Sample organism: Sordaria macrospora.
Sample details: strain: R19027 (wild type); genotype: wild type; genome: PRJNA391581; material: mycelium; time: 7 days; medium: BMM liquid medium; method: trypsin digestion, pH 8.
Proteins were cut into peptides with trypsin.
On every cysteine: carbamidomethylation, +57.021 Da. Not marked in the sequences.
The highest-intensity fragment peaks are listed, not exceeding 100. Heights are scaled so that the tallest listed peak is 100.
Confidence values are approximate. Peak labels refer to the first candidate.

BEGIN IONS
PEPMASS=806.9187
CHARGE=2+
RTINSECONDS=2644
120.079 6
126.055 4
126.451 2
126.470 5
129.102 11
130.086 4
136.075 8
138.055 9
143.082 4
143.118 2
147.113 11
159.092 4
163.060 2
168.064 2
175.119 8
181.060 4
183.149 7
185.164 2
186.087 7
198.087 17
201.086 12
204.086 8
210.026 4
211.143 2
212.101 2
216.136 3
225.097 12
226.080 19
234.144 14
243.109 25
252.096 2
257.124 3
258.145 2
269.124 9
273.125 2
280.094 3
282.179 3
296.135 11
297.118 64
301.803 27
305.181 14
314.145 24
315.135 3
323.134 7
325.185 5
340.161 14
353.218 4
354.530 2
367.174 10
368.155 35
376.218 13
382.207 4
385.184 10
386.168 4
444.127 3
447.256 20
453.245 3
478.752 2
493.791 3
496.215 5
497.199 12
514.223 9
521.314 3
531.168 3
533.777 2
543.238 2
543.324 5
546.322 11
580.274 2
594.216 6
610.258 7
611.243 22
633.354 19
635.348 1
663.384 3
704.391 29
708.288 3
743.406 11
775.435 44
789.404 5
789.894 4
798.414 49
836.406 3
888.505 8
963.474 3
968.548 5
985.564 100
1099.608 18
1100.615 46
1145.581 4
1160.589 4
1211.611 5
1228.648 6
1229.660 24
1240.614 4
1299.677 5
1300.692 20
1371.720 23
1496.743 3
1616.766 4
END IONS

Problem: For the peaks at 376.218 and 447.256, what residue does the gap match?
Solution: Gap of 71.038 observed, consistent with residue mass 71.037 for alanine (A).

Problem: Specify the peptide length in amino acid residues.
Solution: Length: 17 residues.

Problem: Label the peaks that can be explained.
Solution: 147.113 y_1; 234.144 y_2; 305.181 y_3; 376.218 y_4; 447.256 y_5; 546.322 y_6; 633.354 y_7; 704.391 y_8; 775.435 y_9; 888.505 y_10; 985.564 y_11; 1099.608 y_12; 1228.648 y_13; 1299.677 y_14; 243.109 b_2; 314.145 b_3; 385.184 b_4; 514.223 b_5; 129.102 y_1-H2O; 130.086 y_1-NH3; 216.136 y_2-H2O; 968.548 y_11-NH3; 1211.611 y_13-NH3; 225.097 b_2-H2O; 226.080 b_2-NH3; 296.135 b_3-H2O; 297.118 b_3-NH3; 367.174 b_4-H2O; 368.155 b_4-NH3; 496.215 b_5-H2O; 497.199 b_5-NH3; 610.258 b_6-H2O; 611.243 b_6-NH3; 708.288 b_7-NH3; 143.082 internal-AA; 183.149 internal-PI-CO; 186.087 internal-NA; 201.086 internal-AE; 211.143 internal-PI; 212.101 internal-NP; 257.124 internal-NAA; 258.145 internal-ASV; 282.179 internal-PIA; 325.185 internal-NPI; 353.218 internal-PIAA; 386.168 internal-NAAE

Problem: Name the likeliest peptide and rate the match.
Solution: {"QNAAENPIAASVAAASK": "99%"}

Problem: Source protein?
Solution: AP complex subunit beta (SMACR_06034, A0A8S8ZAG0), residues 603 to 619.

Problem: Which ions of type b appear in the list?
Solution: b2, b3, b4 and b5.

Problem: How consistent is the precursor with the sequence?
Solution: The expected m/z is 806.9181, making the error +0.7 ppm.